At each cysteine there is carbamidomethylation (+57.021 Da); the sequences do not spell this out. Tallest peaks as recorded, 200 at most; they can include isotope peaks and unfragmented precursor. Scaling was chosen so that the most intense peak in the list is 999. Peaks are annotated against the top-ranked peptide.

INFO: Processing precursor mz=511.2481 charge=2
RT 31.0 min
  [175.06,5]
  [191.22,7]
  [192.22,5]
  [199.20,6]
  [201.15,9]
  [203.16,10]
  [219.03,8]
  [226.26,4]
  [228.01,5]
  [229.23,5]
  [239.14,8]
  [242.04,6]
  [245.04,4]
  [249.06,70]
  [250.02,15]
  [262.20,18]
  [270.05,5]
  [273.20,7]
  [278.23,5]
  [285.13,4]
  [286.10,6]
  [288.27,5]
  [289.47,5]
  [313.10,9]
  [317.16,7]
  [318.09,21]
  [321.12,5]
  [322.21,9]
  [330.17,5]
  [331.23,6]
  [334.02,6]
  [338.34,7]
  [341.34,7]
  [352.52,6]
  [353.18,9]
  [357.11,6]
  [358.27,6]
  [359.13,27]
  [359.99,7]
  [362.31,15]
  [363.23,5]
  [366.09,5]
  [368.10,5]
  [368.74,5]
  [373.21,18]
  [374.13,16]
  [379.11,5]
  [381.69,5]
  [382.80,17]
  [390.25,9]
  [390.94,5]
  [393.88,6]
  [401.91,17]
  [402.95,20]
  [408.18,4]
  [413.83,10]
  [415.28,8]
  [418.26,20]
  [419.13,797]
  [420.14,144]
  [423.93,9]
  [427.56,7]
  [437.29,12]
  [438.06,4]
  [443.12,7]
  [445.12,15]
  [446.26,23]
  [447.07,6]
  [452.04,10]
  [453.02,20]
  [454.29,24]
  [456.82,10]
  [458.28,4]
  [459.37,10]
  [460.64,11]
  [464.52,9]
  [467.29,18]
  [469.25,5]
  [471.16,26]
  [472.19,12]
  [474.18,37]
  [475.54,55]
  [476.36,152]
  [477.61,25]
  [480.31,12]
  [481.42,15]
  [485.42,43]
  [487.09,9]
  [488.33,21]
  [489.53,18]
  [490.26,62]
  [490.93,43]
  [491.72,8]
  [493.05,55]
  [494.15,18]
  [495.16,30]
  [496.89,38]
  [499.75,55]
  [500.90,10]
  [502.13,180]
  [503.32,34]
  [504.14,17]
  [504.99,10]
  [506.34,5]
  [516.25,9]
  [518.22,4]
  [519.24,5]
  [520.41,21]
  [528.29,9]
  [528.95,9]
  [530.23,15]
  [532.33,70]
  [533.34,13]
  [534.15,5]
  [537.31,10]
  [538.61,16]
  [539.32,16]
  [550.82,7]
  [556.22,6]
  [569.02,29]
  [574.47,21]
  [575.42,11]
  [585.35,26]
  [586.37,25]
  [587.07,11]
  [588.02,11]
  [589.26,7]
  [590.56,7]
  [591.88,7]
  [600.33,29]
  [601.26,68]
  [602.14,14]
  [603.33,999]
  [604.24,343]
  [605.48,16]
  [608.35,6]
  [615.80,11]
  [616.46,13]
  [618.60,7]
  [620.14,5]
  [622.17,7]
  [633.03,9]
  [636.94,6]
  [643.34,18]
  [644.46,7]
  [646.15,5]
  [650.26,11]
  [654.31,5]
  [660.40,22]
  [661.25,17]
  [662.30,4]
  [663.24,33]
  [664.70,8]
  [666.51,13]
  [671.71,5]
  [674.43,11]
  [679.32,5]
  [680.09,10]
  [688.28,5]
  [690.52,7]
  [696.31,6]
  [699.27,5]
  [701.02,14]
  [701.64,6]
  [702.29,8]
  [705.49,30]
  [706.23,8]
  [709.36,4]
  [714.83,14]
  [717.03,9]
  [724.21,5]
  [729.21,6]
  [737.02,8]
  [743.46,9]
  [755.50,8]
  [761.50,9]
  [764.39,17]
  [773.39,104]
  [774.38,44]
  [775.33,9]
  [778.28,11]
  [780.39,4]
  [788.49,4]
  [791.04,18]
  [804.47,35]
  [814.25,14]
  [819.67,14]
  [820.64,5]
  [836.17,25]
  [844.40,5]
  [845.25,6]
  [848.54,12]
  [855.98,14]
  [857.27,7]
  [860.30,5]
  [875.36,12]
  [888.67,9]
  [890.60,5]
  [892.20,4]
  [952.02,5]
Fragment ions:
y2: 249.06
b4: 359.13
b4+i: 359.99
y4: 419.13
y4+i: 420.14
b5: 490.26
prec-18^2: 502.13
y5: 532.33
y5+i: 533.34
b6-18: 585.35
b6: 603.33
b6+i: 604.24
b7: 660.40
y6: 663.24
b8: 773.39
b8+i: 774.38
Sequence: ATSVMIGIDD - confident
Mods: none
Theoretical neutral mass: 1020.4798 Da
Precursor error: +1.8 ppm
Explained intensity: 55%
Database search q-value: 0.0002
Protein: Molybdenum-pterin-binding protein (B2M23_18525, A0A0U3FVB3)
Observed mass: 1020.482 Da

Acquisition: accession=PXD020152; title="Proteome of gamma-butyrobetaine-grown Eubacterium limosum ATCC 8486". The origin of the sample is Eubacterium limosum. Conditions of this sample: strain: ATCC 8486; genome: CP019962.1; material: cells; treatment: gamma-butyrobetaine as growth substrate; dose: 50 mM; medium: defined anaerobic low salt medium. Enzyme: trypsin. MS/MS acquired on Orbitrap Fusion. Fragments were measured at unit resolution, so match them within 0.5 m/z.